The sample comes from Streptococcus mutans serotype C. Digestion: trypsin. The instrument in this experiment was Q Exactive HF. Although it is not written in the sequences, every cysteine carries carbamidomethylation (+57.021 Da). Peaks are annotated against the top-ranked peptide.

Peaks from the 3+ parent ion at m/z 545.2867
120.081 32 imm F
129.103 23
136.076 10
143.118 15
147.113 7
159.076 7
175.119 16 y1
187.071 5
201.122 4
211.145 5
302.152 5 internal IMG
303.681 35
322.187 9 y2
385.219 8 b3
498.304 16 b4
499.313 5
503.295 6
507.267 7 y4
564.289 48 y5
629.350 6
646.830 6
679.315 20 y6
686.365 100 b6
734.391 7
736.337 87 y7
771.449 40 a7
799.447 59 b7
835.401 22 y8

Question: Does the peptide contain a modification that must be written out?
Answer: Yes. To be listed: deamidation on N10.

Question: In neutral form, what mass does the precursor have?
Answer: 1632.838 Da, which is the difference m/z − 1.00728 multiplied by 3.

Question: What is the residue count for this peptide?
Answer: A total of 15 residues.

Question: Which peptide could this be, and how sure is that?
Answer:
* RLDIMGIVGN(+0.98)GANFR (confidence 0.99)

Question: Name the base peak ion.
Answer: m/z 686.365 is labelled b6, which refers to the first 6 residues (RLDIMG), charge 1+.

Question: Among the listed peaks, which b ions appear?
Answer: b3, b4, b6 and b7.